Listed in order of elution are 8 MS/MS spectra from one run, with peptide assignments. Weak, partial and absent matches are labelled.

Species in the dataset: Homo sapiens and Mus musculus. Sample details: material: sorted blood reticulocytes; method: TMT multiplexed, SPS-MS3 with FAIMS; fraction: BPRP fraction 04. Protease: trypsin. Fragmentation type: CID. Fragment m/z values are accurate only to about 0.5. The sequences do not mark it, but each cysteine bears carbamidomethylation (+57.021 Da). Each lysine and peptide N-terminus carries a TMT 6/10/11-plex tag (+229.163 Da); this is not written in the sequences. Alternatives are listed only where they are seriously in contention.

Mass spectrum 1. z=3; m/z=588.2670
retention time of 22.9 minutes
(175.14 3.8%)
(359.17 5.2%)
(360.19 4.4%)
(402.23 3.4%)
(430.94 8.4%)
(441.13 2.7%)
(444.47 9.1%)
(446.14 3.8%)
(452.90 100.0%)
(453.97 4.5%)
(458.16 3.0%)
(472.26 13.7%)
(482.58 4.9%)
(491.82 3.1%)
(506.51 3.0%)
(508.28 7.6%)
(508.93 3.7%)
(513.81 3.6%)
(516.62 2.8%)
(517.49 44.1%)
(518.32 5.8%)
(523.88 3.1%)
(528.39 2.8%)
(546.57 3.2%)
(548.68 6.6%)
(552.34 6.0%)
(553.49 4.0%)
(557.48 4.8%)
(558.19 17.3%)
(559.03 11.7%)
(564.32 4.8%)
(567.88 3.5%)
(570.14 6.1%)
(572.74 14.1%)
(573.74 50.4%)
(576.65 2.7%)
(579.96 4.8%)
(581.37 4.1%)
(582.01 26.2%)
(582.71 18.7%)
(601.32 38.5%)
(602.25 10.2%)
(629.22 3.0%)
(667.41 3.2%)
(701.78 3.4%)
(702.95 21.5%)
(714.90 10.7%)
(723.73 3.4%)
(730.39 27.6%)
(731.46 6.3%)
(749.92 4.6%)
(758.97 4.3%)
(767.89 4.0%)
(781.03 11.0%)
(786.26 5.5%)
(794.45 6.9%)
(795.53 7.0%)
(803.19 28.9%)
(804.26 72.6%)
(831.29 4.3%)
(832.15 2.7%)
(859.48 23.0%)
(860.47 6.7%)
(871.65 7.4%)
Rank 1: unknown

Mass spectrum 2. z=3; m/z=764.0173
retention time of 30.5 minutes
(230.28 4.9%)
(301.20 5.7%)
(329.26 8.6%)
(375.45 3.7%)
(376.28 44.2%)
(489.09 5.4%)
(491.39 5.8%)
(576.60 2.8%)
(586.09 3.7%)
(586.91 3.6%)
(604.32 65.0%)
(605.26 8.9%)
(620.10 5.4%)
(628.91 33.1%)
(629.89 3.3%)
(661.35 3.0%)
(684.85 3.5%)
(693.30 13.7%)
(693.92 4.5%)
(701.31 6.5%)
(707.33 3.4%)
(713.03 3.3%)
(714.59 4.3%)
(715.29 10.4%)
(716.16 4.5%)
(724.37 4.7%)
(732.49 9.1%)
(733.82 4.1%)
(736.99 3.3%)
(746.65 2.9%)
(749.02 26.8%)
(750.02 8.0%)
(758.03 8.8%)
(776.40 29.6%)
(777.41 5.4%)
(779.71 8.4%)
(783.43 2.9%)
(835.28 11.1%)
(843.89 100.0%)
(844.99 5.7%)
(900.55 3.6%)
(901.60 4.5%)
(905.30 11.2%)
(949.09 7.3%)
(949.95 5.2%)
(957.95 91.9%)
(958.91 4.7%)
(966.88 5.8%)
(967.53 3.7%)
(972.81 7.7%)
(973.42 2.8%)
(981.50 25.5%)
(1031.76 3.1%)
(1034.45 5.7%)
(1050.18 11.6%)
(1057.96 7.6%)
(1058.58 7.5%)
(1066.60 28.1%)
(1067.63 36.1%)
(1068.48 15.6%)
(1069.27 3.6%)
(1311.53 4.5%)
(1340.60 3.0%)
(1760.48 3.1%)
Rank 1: unidentified

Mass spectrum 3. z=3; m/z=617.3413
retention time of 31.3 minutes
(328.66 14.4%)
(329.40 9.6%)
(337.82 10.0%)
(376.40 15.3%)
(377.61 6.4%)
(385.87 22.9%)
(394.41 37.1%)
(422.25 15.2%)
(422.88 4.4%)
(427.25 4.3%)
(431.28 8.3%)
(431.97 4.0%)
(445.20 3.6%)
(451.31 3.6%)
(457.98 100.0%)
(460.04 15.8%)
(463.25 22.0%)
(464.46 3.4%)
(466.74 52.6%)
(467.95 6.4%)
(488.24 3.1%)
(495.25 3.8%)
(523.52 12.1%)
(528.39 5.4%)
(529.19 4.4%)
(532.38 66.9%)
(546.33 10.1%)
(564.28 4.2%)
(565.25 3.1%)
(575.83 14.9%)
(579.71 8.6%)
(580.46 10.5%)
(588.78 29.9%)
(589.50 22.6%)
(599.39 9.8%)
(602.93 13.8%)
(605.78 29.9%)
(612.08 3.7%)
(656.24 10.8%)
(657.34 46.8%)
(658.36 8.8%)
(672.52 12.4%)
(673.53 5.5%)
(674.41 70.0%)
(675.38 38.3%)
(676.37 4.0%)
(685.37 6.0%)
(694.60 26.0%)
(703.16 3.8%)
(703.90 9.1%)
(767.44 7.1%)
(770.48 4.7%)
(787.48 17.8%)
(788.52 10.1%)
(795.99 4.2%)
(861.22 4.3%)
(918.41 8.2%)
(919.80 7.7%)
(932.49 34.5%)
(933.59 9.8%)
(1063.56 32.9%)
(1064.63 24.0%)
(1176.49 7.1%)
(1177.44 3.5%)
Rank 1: EVSTNTAMIQT(-h2o)SK
Confidence in the match: 0.80
Other contenders: EVSTNTAMIQTS(-h2o)K 0.05
Interpreted peaks, assuming the first: 457.98 = b7-H2O²⁺, 674.41 = y4, 532.38 = b8²⁺, 466.74 = b7²⁺, 657.34 = y4-NH3, 675.38 = y4+i, 394.41 = y5²⁺, 932.49 = b7, 1063.56 = b8, 588.78 = b9²⁺, 694.60 = b11²⁺, 1064.63 = b8+i, 463.25 = y2, 787.48 = y5, 460.04 = y6²⁺, 376.40 = y1, 422.25 = b6-H2O²⁺, 602.93 = y9²⁺, 788.52 = y5+i, 546.33 = y3, 337.82 = y4²⁺, 933.59 = b7+i, 658.36 = y4-NH3+i, 431.28 = b6²⁺, 918.41 = y6, 1176.49 = b9, 685.37 = b11-H2O²⁺, 770.48 = y5-NH3, 495.25 = y7²⁺, 445.20 = y2-H2O, 1177.44 = b9+i

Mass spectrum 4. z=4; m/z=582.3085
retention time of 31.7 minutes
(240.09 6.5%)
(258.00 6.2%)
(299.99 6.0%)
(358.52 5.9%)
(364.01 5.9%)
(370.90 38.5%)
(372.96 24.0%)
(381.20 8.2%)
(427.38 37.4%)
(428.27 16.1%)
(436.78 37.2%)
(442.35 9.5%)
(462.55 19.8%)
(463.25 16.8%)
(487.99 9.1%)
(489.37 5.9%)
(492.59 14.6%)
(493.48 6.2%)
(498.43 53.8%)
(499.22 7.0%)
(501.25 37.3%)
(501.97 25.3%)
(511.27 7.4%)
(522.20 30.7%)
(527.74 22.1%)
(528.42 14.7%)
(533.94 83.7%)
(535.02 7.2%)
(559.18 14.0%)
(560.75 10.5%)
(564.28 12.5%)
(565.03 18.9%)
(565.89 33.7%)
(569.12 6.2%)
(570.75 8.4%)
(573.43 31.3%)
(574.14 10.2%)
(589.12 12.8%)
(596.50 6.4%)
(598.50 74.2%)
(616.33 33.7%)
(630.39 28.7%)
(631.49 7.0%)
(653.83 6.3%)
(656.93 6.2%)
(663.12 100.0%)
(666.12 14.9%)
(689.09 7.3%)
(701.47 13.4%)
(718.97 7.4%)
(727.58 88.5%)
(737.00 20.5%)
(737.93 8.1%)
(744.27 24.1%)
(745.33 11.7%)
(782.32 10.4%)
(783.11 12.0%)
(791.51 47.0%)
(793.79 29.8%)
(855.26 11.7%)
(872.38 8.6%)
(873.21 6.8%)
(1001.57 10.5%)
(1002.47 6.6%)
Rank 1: EEQQQEEEAAALVQHK isolated at M+1
Confidence in the match: 0.99
Bond coverage: 10 of 15
Interpreted peaks: 663.12 = y10²⁺, 727.58 = y11²⁺, 533.94 = y8²⁺, 598.50 = y9²⁺, 498.43 = y7²⁺, 791.51 = y12²⁺, 370.90 = y4²⁺, 427.38 = y5²⁺, 616.33 = b3, 793.79 = b12²⁺, 630.39 = b8²⁺, 744.27 = b4, 737.00 = b11²⁺, 666.12 = b9²⁺, 701.47 = b10²⁺, 855.26 = y13²⁺ or b5-NH3, 745.33 = b4+i, 1001.57 = b6, 442.35 = y10³⁺, 872.38 = b5, 570.75 = y13³⁺, 1002.47 = b6+i, 653.83 = y10-H2O²⁺, 656.93 = b9-H2O²⁺

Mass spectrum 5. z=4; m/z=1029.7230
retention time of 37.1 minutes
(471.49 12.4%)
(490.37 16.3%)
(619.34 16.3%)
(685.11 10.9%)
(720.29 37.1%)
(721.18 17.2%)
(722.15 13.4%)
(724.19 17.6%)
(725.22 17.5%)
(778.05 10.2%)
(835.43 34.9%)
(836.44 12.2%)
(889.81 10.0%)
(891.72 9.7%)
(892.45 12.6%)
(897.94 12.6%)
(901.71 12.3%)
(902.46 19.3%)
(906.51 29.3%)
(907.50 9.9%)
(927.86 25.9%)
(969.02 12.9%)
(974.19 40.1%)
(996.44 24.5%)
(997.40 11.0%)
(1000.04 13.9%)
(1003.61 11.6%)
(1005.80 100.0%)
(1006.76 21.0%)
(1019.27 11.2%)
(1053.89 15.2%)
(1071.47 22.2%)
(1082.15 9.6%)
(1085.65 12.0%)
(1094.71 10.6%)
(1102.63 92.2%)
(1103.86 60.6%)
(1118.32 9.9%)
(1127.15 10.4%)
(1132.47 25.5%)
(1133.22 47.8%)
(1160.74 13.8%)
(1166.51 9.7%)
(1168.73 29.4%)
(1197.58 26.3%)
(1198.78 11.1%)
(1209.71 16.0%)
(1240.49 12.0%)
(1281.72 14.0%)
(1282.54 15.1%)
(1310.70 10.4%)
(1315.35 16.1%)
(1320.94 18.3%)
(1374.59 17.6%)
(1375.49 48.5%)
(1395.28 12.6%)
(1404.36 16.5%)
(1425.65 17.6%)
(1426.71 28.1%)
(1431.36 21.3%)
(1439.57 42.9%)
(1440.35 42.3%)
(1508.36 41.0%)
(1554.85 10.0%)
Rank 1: QISYNCSDLDQSNVTEETPEGEEHPVADTENK with a sodium ion in place of a proton (+21.982 Da) (unlocalised)
Confidence in the match: 0.90
Interpreted peaks: 1005.80 = y16²⁺ or y7, 1102.63 = y8, 1439.57 = b23²⁺, 974.19 = y24³⁺, 720.29 = y4, 835.43 = y5, 1168.73 = b18²⁺, 906.51 = y6, 1197.58 = b8, 1374.59 = b22²⁺, 1425.65 = b10, 721.18 = y4+i, 490.37 = y2, 619.34 = y3, 1281.72 = b20²⁺, 471.49 = b2, 836.44 = y5+i, 1085.65 = y8-NH3, 685.11 = y10²⁺, 1310.70 = b9, 778.05 = y12²⁺, 1554.85 = y12, 1118.32 = b17²⁺, 907.50 = y6+i

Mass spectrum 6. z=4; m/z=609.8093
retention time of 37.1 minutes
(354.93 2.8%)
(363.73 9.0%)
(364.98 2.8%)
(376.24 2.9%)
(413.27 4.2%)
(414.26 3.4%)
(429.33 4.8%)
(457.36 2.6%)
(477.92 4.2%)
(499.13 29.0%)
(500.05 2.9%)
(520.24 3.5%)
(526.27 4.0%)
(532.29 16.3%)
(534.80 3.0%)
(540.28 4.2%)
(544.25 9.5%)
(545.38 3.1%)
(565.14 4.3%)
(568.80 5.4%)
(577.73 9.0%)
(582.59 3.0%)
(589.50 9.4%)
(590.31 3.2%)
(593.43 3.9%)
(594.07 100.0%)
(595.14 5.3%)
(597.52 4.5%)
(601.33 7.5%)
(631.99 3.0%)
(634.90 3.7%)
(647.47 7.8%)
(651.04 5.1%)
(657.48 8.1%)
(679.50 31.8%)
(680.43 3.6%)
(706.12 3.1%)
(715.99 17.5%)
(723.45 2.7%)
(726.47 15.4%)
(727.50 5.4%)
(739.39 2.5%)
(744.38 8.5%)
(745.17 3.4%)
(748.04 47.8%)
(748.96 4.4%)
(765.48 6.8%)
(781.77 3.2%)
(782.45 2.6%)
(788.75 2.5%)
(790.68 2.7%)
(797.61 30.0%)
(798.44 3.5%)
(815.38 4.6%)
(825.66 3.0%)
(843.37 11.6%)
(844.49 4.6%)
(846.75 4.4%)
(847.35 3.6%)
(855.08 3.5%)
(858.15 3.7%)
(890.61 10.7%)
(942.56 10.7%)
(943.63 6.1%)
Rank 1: AGVSISVVHGNLSEEAANQM(ox)R + a sodium ion in place of a proton (+21.982 Da) (site open)
Confidence in the match: 0.90
Interpreted peaks: 594.07 = y10²⁺ or y16³⁺, 748.04 = y13²⁺, 679.50 = y12²⁺, 797.61 = y14²⁺, 499.13 = y13³⁺, 843.37 = b7, 890.61 = y16²⁺, 942.56 = b8, 544.25 = b4, 744.38 = b6, 657.48 = b5, 943.63 = b8+i, 568.80 = b10²⁺, 844.49 = b7+i, 545.38 = b4+i

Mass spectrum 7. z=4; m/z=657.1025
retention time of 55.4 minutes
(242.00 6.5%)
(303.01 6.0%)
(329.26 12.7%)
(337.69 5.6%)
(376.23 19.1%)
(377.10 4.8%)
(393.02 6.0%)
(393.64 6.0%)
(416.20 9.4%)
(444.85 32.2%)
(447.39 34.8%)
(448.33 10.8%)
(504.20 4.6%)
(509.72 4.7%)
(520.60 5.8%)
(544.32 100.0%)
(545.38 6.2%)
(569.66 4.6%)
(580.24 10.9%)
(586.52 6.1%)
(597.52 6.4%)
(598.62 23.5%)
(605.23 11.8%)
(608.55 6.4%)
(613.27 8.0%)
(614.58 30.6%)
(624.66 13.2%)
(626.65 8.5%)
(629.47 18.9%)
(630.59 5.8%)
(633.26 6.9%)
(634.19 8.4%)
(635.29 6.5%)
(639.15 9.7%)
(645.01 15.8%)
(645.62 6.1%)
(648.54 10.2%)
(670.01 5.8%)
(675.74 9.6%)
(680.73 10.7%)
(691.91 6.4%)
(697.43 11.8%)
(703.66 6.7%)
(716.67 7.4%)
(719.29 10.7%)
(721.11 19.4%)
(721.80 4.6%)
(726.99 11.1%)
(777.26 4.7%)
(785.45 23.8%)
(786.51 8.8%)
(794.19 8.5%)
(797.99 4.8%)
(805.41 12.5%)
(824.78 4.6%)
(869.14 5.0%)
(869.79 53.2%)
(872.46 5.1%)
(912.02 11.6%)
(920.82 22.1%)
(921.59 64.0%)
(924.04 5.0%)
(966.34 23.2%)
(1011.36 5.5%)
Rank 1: SVQLQPGSYVAAGVEPGESAAK + a sodium ion in place of a proton (+21.982 Da) (site open)
Confidence in the match: 0.90
Interpreted peaks: 544.32 = b3, 869.79 = b15²⁺, 447.39 = y2, 444.85 = y7²⁺, 785.45 = b5, 920.82 = y17²⁺, 376.23 = y1, 645.01 = b10²⁺, 605.23 = y4, 912.02 = y17-H2O²⁺, 448.33 = y2+i, 680.73 = b11²⁺, 719.29 = y13²⁺, 416.20 = b2, 786.51 = b5+i, 794.19 = b14²⁺, 634.19 = y11²⁺, 545.38 = b3+i, 872.46 = y16²⁺, 377.10 = y1+i

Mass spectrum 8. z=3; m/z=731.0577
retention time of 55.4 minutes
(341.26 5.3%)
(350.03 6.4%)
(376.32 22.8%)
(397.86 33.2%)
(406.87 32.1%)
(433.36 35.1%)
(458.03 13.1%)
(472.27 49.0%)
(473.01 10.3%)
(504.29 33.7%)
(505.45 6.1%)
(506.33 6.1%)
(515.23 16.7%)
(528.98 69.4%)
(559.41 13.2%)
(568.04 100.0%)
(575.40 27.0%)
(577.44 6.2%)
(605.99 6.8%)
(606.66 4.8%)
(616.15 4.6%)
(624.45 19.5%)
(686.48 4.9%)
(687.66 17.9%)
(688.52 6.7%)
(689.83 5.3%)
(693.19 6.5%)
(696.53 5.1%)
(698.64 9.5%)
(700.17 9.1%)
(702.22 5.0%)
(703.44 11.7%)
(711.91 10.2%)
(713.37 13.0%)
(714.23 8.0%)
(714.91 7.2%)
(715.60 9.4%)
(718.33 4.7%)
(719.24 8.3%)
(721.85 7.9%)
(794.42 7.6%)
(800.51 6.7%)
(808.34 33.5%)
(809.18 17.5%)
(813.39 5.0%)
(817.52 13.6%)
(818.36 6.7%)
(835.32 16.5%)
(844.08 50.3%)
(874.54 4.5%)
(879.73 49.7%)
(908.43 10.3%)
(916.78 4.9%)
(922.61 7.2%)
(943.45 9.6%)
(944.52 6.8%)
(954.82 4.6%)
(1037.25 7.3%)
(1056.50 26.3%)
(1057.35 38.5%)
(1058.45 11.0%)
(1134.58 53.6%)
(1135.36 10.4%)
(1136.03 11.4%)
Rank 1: GGHMSLMLPGYNQAAGK isolated at M+1
Confidence in the match: 0.99
Bond coverage: 11 of 16
Interpreted peaks: 568.04 = y9²⁺, 528.98 = b8²⁺, 1134.58 = y9, 844.08 = b14²⁺, 879.73 = b15²⁺, 472.27 = b7²⁺, 433.36 = y2, 504.29 = y3, 808.34 = b13²⁺, 406.87 = b6²⁺, 575.40 = y4, 1056.50 = b8, 376.32 = y1, 624.45 = y10²⁺, 687.66 = b11²⁺, 817.52 = y6, 703.44 = y5, 908.43 = b16²⁺, 943.45 = b7, 794.42 = b6-H2O, 944.52 = b7+i, 605.99 = b10²⁺, 800.51 = y6-NH3, 818.36 = y6+i, 577.44 = b9²⁺, 505.45 = y3+i, 689.83 = y11²⁺, 686.48 = y5-NH3